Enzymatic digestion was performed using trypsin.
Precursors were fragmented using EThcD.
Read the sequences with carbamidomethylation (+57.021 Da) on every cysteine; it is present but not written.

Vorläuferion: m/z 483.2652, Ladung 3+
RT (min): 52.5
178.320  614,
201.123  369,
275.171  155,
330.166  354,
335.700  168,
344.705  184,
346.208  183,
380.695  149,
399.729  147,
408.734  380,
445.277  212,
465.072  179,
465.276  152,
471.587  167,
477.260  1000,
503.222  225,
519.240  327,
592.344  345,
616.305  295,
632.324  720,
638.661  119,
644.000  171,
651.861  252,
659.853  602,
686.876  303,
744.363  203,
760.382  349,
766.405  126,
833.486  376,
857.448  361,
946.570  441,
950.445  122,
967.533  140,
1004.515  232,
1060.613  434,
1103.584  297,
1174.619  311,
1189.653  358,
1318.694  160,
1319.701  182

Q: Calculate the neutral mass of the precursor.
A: 1446.774 Da = 3 × (m/z − 1.00728).

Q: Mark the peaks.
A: y4 519.24; y5 +L 632.32; y6 +Q 760.38; y6 2+ 380.70; z4 503.22; z5 +L 616.31; z6 +Q 744.36; z7 +L 857.45; z8 +F 1004.52; z9 +V 1103.58; z10 +A 1174.62; z11 2+ +K 651.86; b6 2+ 344.71; b7 2+ +Q 408.73; b8 2+ +L 465.28; c2 +EK 275.17; c3 +A 346.21; c4 +V 445.28; c5 +F 592.34; c7 +LQ 833.49; c8 +L 946.57; c9 +N 1060.61; c10 +E 1189.65; c11 +E 1318.69; c11 2+ 659.85; b6-H2O 2+ 335.70; b7-H2O 2+ 399.73; prec-H2O 3+ 477.26; c11 isotope 1319.70

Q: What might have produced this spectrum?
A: EKAVFLQLNEEK (prob. 0.99)

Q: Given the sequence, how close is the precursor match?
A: Calculated m/z: 483.2646; error: +1.3 ppm.

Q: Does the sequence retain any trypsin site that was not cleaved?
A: 1, on the C-terminal side of K2.

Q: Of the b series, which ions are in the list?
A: b6, b7 and b8.

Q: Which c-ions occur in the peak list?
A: c2, c3, c4, c5, c7, c8, c9, c10 and c11.